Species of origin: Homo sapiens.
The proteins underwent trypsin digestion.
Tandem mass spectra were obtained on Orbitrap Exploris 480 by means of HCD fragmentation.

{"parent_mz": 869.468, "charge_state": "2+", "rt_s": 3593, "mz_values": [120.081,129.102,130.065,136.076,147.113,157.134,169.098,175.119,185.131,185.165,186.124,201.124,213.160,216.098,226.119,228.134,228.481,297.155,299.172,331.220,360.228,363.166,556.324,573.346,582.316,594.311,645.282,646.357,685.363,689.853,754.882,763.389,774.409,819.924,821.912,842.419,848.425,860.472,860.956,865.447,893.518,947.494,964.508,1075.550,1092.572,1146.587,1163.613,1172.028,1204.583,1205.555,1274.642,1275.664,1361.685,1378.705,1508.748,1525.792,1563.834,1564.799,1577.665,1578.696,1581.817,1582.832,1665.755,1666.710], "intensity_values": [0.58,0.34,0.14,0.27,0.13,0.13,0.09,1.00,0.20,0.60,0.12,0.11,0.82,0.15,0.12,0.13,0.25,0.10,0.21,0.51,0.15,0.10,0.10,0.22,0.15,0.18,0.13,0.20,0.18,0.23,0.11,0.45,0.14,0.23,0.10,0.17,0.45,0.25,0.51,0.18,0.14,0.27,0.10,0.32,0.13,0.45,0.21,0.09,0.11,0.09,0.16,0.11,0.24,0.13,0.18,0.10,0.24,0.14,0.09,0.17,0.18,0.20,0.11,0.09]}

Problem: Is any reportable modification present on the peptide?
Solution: None to report.

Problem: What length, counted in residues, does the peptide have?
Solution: 14 amino acid residues.

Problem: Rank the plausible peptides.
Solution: VLFSQAQVYELERR, confident, 99%

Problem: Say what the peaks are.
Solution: y1+ 175.119, y2+ 331.220, y4+ 573.346, y6+ 865.447, y7+ 964.508, y8+ 1092.572, y9+ 1163.613, y9++ 582.316, y11+ 1378.705, y11++ 689.853, y12+ 1525.792, y12++ 763.389, y13++ 819.924, b2+ 213.160, b3+ 360.228, b6+ 646.357, b7+ 774.409, b13+ 1563.834, y4-NH3+ 556.324, y5-NH3+ 685.363, y6-NH3+ 848.425, y7-NH3+ 947.494, y8-NH3+ 1075.550, y9-NH3+ 1146.587, y10-NH3+ 1274.642, y11-NH3+ 1361.685, y12-NH3+ 1508.748, y12-NH3++ 754.882, a2+ 185.165, precursor-H2O++ 860.472, precursor-NH3++ 860.956, SQ internal 216.098, QV internal 228.134, AQV internal 299.172, FSQ internal 363.166, immonium F 120.081, immonium Y 136.076

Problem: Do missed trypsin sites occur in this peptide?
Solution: 1 found, after R13.